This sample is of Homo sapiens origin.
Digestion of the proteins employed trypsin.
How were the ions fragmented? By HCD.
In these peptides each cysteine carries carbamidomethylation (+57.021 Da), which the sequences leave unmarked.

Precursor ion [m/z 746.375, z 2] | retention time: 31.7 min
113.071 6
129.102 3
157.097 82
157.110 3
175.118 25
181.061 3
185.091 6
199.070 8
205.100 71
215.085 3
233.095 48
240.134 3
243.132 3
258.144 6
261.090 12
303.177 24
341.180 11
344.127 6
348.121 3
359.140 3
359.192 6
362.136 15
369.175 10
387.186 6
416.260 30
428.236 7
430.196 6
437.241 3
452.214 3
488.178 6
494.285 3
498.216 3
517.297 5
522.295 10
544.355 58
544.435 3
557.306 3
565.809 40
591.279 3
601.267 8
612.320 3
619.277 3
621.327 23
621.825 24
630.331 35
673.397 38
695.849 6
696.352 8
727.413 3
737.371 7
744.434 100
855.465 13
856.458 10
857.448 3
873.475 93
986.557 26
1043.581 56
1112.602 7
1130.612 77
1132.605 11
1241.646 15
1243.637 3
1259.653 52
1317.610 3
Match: TMESGLEAEKLQR - 99%
Mods: none; Elemental formula: C61H106N18O23S; Monoisotopic mass: 1490.7399 Da; Explained intensity: 83%; Backbone bonds with an ion: 12 of 12; Organism: Homo sapiens; Measured neutral mass: 1490.735 Da
Peak assignments:
157.110: y1-H2O
175.118: y1
205.100: a2
215.085: b2-H2O
233.095: b2
240.134: int EK-H2O
243.132: int LE
258.144: int EK
261.090: int ME
303.177: y2
344.127: b3-H2O
348.121: int MES
362.136: b3
387.186: int ESGL
416.260: y3
428.236: y7-H2O++
437.241: y7++
488.178: b5-H2O
522.295: y9++
544.355: y4
565.809: y10++
591.279: a6
601.267: b6-H2O
619.277: b6
621.327: y11-H2O++
621.825: y11-H2O++ isotope
630.331: y11++
673.397: y5
695.849: y12++
696.352: y12++ isotope
727.413: y6-NH3
737.371: precursor-H2O++
744.434: y6
855.465: y7-H2O
873.475: y7
986.557: y8
1043.581: y9
1112.602: y10-H2O
1130.612: y10
1241.646: y11-H2O
1259.653: y11